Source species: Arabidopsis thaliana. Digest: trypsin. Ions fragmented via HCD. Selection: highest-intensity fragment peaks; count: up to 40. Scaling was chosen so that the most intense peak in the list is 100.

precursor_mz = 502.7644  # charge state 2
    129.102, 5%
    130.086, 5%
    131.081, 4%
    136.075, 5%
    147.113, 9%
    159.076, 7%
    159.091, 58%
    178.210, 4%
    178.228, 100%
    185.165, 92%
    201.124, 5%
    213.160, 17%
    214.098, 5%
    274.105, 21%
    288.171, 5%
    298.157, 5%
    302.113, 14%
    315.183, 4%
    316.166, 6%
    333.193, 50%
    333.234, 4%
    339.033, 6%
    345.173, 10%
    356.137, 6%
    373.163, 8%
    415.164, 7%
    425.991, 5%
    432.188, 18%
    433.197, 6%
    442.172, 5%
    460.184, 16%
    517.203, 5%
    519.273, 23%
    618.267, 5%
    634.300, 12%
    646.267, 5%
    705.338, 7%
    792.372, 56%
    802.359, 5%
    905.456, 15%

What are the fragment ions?
- 147.113: y1 +K
- 333.193: y2 +W
- 519.273: y3 +W
- 634.300: y4 +D
- 705.338: y5 +A
- 792.372: y6 +S
- 905.456: y7 +L
- 213.160: b2 +VL
- 129.102: y1-18
- 130.086: y1-17
- 315.183: y2-18
- 316.166: y2-17
- 185.165: a2
- 131.081: int(SA-28)
- 159.076: int(SA)
- 201.124: int(LS)
- 274.105: int(SAD)
- 302.113: int(DW)
- 460.184: int(SADW)
- 159.091: imm W

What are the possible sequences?
VLSADWWK
Reliability: confident, 99%
Other contenders: n/a

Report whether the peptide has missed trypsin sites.
No site was missed.

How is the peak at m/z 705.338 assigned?
m/z 705.338 = y5; the last 5 residues (ADWWK), charge 1+.

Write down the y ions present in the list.
y1, y2, y3, y4, y5, y6 and y7.

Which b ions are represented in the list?
b2.